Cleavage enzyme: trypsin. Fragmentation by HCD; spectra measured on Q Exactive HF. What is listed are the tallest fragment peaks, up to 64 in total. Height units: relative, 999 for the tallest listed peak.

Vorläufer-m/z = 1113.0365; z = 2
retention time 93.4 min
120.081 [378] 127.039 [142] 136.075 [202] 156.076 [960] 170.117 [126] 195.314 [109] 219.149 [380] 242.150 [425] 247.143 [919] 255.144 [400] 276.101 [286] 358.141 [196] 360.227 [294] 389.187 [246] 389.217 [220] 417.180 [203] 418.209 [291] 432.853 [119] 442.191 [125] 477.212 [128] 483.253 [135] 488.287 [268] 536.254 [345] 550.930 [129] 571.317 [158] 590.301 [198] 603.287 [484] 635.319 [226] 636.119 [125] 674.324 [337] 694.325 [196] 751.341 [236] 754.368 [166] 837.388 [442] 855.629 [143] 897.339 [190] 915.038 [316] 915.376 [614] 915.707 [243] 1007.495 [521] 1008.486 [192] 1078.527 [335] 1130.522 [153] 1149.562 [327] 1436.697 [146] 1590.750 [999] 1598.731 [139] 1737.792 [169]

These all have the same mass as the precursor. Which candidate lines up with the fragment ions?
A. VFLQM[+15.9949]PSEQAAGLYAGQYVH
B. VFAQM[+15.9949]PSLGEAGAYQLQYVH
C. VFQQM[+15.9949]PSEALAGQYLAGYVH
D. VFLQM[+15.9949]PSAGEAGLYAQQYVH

VFLQM[+15.9949]PSEQAAGLYAGQYVH, candidate A.

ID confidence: high, 99%
Explained peaks: 156.076 is y(1); 255.144 is y(2); 418.209 is y(3); 603.287 is y(5); 674.324 is y(6); 837.388 is y(7); 1007.495 is y(9); 1078.527 is y(10); 1149.562 is y(11); 1590.750 is y(15); 1737.792 is y(16); 247.143 is b(2); 360.227 is b(3); 488.287 is b(4); 635.319 is b(5); 1130.522 is b(10)-NH3; 219.149 is a(2); 242.150 is internal LQ; 276.101 is internal QM[+15.9949]; 389.187 is internal LQM[+15.9949]; 389.217 is internal FLQ; 442.191 is internal PSEQ; 536.254 is internal FLQM[+15.9949]; 120.081 is imm. F; 136.075 is imm. Y